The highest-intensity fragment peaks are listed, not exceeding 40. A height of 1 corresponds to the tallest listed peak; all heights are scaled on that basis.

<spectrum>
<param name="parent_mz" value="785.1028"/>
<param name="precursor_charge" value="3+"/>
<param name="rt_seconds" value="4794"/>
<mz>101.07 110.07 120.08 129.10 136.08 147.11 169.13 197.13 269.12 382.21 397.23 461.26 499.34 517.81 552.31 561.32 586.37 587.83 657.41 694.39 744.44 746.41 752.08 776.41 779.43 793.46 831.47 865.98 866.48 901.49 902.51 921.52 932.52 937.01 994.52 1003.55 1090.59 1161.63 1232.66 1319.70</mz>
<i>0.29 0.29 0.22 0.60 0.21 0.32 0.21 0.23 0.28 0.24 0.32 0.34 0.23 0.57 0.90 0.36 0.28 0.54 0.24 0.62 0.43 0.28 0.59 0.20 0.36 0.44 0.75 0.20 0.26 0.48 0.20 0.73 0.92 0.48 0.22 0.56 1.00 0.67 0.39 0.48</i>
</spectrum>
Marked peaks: 101.07: imm(Q), 129.10: y1-H2O, 147.11: y1, 169.13: a2, 197.13: b2, 269.12: internal PGN, 382.21: internal PGNL, 499.34: y4, 552.31: b6, 586.37: y5, 657.41: y6, 694.39: b8, 744.44: y7, 752.08: y24(3+), 779.43: precursor-NH3(3+), 793.46: b9, 831.47: y8, 865.98: y18(2+), 866.48: y18(2+)+i, 901.49: y19(2+), 921.52: b10, 932.52: y9, 937.01: y20(2+), 1003.55: y10, 1090.59: y11, 1161.63: y12, 1232.66: y13, 1319.70: y14
Interpretation: VPGNLAAAVQLSAASATSSASPVRK
Confidence: 90%
Lower-ranked matches: PVGNLAAAVQLSAASATSSASPVRK - 5%
Two adjacent residues could be the other way round.
Modified residues: none | Precursor mass error: +4.4 ppm | Matched intensity: 78% | Backbone bonds with an ion: 20 of 24 | Organism: Mus musculus | Stretches of unproven order: G3-L5, P22-R24

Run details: Sample origin: Mus musculus. Digestion of the proteins employed trypsin. The fragmentation method was HCD, and the measurements were made on Q Exactive HF.